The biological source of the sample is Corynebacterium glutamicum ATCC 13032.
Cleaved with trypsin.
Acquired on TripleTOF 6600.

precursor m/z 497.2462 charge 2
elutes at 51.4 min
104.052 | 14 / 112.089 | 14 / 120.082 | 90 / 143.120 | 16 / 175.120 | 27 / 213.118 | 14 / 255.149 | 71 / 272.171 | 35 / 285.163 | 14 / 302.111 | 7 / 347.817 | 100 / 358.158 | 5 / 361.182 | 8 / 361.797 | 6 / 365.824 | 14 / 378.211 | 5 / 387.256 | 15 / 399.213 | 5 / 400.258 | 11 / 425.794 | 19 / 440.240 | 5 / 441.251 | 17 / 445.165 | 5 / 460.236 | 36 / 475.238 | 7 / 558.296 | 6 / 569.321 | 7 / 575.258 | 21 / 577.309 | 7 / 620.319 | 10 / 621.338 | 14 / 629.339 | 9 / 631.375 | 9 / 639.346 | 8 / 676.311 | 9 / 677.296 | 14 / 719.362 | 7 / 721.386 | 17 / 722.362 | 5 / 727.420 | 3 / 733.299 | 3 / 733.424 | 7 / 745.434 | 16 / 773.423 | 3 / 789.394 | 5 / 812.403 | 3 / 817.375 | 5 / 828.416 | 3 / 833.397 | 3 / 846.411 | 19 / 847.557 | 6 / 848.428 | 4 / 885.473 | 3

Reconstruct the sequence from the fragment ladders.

The 2+ precursor ion, m/z 497.2462, has neutral mass 992.478 Da.

The y series is read from the C-terminus and starts from water plus a proton (19.018):
y1 175.120: +156.102 = R
y2 272.171: +97.051 = P
y4 460.236: +188.065 = possibly G + M, or S + T
y5 575.258: +115.022 = D
y6 676.311: +101.053 = T
y7 789.394: +113.083 = L/I
y8 846.411: +57.017 = G
Going from the last y ion to the whole peptide (MH+): 147.07 = F

Together the steps give FGLTD{188.065}PR, with each open stretch written as its mass. L = Leu or Ile.

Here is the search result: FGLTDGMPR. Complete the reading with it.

188.065 = GM (calculated 188.062)
The peptide's calculated mass is 992.475 Da.

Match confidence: 0.99
Identified fragments:
| m/z | ion |
|---|---|
| 175.120 | y1 |
| 272.171 | y2 |
| 460.236 | y4 |
| 575.258 | y5 |
| 676.311 | y6 |
| 789.394 | y7 |
| 846.411 | y8 |
| 255.149 | y2-NH3 |
| 828.416 | y8-H2O |
| 104.052 | M immonium |
| 112.089 | R-NH3 immonium |
| 120.082 | F immonium |